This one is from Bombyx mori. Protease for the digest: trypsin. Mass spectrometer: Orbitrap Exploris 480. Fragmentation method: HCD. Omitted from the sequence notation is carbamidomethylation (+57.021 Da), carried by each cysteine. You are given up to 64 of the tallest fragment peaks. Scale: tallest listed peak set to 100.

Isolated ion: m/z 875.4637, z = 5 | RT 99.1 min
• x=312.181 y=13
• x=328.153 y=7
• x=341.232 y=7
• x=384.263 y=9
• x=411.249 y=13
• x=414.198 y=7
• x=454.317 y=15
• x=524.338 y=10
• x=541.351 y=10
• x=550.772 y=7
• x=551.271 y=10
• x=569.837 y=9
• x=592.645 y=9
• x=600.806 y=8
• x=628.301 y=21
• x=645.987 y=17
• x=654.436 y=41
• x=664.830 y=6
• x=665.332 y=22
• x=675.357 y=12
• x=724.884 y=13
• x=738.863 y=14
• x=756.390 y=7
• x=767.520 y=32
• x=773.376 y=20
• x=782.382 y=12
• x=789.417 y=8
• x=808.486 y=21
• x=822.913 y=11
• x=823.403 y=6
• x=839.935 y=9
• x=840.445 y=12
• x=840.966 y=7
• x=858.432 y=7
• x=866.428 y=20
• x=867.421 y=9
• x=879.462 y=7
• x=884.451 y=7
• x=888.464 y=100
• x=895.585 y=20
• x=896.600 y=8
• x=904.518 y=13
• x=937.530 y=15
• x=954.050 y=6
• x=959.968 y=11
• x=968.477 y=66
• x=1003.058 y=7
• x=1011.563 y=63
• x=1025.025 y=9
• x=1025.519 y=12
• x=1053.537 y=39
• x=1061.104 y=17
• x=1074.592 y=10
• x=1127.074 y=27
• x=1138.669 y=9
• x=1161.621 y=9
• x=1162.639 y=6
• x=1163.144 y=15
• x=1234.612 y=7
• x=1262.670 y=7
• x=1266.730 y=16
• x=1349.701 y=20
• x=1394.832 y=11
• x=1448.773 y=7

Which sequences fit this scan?
RAIISLLQNEQKPSTQVDVFGICPTEVSTSHEGGAVIVHR, very high, 99%

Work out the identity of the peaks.
- 312.181: y2+
- 328.153: PTE internal
- 341.232: b3+
- 384.263: b7++
- 411.249: y3+
- 454.317: b4+
- 524.338: y4+
- 541.351: b5+
- 569.837: b10++
- 592.645: y17+++
- 628.301: PSTQVD internal
- 645.987: y18+++
- 654.436: b6+
- 675.357: y13++
- 724.884: y14++
- 767.520: b7+
- 789.417: y15++
- 808.486: y8+
- 839.935: y16++
- 879.462: y17-H2O++
- 888.464: y17++
- 895.585: b8+
- 904.518: b16++
- 937.530: y9+
- 954.050: b17++
- 959.968: y18-NH3++
- 968.477: y18++
- 1003.058: b18-NH3++
- 1011.563: b18++
- 1025.025: y19++
- 1025.519: y19++ iso1
- 1053.537: y20++
- 1061.104: b19++
- 1074.592: y10+
- 1127.074: y21++
- 1138.669: b10+
- 1161.621: y11+
- 1163.144: b21++
- 1262.670: y12+
- 1266.730: b11+
- 1349.701: y13+
- 1394.832: b12+
- 1448.773: y14+